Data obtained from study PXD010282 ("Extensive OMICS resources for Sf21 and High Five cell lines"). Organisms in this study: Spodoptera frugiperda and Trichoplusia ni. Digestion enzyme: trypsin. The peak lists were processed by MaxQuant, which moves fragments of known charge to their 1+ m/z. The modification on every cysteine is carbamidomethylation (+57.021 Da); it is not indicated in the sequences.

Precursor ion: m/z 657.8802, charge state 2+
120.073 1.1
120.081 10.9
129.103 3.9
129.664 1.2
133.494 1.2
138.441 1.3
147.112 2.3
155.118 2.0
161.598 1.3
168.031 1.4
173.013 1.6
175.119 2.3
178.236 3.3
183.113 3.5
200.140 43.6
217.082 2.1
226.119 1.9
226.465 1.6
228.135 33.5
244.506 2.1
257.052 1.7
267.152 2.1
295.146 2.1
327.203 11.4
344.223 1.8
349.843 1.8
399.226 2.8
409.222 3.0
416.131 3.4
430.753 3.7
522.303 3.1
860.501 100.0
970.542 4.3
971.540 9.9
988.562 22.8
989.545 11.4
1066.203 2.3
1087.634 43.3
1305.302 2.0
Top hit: NIVQPQLLSFR
Match confidence: 99%
Elemental formula: C60H99N17O16
Calculated mass: 1313.7456 Da
Precursor error: +0.2 ppm
Cleavages seen: 6 of 10
Taxon: Trichoplusia ni
Order taken from the database: N1-I2, P5-L7, S9-F10
Interpreted peaks:
120.073 1.1 = ?
120.081 10.9 = immonium F
129.103 3.9 = ?
129.664 1.2 = ?
133.494 1.2 = ?
138.441 1.3 = ?
147.112 2.3 = ?
155.118 2.0 = ?
161.598 1.3 = ?
168.031 1.4 = ?
173.013 1.6 = ?
175.119 2.3 = y_1
178.236 3.3 = ?
183.113 3.5 = ?
200.140 43.6 = a_2
217.082 2.1 = ?
226.119 1.9 = QP internal
226.465 1.6 = ?
228.135 33.5 = b_2
244.506 2.1 = ?
257.052 1.7 = ?
267.152 2.1 = ?
295.146 2.1 = ?
327.203 11.4 = b_3
344.223 1.8 = ?
349.843 1.8 = ?
399.226 2.8 = ?
409.222 3.0 = y_3
416.131 3.4 = ?
430.753 3.7 = y_7^2
522.303 3.1 = y_4
860.501 100.0 = y_7
970.542 4.3 = y_8-18
971.540 9.9 = y_8-17
988.562 22.8 = y_8
989.545 11.4 = ?
1066.203 2.3 = ?
1087.634 43.3 = y_9
1305.302 2.0 = ?